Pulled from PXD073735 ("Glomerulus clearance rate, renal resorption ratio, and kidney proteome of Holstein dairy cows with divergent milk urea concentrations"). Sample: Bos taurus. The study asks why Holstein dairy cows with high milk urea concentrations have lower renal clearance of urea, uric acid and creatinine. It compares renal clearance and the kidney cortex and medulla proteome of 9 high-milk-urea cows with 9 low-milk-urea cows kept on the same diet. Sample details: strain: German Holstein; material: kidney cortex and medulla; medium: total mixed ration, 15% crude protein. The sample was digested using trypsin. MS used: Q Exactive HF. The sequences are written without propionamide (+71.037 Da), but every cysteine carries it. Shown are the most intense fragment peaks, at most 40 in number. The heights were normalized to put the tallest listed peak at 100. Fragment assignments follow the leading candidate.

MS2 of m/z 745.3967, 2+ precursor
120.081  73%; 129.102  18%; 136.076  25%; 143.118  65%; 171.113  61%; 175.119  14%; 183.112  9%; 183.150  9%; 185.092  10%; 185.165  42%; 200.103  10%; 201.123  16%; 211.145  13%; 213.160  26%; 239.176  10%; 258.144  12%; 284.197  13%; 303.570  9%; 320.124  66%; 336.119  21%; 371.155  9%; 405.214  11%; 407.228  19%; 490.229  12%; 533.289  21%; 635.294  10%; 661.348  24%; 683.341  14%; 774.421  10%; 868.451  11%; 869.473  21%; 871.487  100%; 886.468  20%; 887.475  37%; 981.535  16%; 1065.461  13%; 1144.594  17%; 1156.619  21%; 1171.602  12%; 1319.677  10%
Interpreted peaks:
533.29	y5
661.35	y7 +GA
774.42	y8 +L
887.48	y9 +P(ox)
1319.68	y13
171.11	b2 +AV
490.23	b5 +FGD
886.47	b9
129.10	y1-H2O
258.14	y2-H2O
869.47	y9-H2O
868.45	b9-H2O
143.12	a2
183.11	internal-TV-H2O
201.12	internal-TV
320.12	internal-FGD
120.08	immonium F
Rank 1: AVFGDLP(ox)LGAGTVEK
Probability correct: 70%